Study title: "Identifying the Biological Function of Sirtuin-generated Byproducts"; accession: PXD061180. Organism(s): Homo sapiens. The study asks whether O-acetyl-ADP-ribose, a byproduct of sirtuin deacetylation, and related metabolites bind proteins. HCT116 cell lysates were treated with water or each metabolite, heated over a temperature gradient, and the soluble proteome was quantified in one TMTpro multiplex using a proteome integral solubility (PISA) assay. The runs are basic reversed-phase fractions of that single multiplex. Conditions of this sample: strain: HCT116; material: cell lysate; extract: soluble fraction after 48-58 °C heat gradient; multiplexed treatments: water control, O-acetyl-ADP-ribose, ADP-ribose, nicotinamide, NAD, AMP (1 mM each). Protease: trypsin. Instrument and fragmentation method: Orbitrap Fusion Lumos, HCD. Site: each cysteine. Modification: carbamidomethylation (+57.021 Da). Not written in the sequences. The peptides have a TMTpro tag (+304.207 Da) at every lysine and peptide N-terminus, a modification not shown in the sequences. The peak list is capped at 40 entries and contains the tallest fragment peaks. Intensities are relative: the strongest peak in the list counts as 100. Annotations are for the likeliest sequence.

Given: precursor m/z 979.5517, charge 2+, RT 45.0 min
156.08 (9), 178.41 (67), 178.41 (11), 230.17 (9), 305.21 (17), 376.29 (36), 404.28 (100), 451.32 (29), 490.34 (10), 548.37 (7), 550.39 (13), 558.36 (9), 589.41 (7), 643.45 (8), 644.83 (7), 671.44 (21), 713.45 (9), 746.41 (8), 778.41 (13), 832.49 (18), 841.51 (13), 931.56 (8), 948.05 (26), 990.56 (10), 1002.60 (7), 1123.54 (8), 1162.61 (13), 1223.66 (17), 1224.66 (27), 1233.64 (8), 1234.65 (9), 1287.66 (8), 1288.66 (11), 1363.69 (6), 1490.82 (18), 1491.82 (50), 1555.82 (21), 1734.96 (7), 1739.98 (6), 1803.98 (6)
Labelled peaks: {"y1 +K": 451.32, "y2 +V": 550.39, "y3 +Y": 713.45, "y4 +Q": 841.51, "y8": 1287.66, "b1 +V": 404.28, "b3 +PG": 558.36, "b4 +L": 671.44, "y8-CH4SO": 1223.66, "y11-CH4SO": 1490.82, "a1": 376.29, "a4": 643.45, "tag ion": 305.21, "y8 isotope": 1288.66}
What it could be:
* VPGLPM[+15.9949]SDQYVK	firm, 99%
Mods: oxidation on M6
Elemental formula: C76[13C]14H146N16[15N]4O25S
Calculated monoisotopic mass: 1957.0840 Da
Intensity explained: 45%
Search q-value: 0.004
Protein: AP-3 complex subunit delta-1 (AP3D1, O14617)
Organism: Homo sapiens
Precursor neutral mass: 1957.089 Da
Residues the ladder does not order: P2-G3, P5-D8